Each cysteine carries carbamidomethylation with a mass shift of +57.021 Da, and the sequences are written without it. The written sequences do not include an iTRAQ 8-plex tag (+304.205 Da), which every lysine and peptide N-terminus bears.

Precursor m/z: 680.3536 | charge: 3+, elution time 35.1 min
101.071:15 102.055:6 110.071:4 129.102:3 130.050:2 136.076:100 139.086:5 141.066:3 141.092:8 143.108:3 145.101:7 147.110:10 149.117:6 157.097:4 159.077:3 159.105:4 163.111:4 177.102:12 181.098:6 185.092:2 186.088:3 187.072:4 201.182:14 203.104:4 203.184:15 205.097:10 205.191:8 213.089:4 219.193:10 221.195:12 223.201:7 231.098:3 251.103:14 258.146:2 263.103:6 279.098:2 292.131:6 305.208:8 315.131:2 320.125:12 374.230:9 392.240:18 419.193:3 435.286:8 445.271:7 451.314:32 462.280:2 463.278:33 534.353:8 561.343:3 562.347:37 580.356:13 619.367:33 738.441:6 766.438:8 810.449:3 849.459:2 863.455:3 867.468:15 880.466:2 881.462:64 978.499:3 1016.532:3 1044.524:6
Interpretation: SAVGFDYQGETEK
How sure: high, 99%
Mods: only the fixed ones
Theoretical neutral mass: 2038.0469 Da
Precursor mass error: -3.9 ppm
Annotated peaks:
ion	m/z
Q immonium	101.071
E immonium	102.055
internal VG-CO	129.102
Y immonium	136.076
internal VG	157.097
internal GE-CO	159.077
internal GF-CO	177.102
internal QG	186.088
internal GE	187.072
internal GF	205.097
internal DY-CO	251.103
internal FD	263.103
internal DY	279.098
intact tag	305.208
internal GFD	320.125
b1	392.240
a2	435.286
b2-H2O	445.271
y1	451.314
b2	463.278
a3	534.353
b3	562.347
y2	580.356
b4	619.367
a5	738.441
b5	766.438
y4	810.449
y5-H2O	849.459
b6-H2O	863.455
y5	867.468
b6	881.462
y6-NH3	978.499
a7	1016.532
b7	1044.524

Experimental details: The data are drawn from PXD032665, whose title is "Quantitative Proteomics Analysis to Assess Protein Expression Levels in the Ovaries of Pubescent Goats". This sample is of Capra hircus origin. Digestion protease: trypsin. Note that the instrument was Q Exactive HF.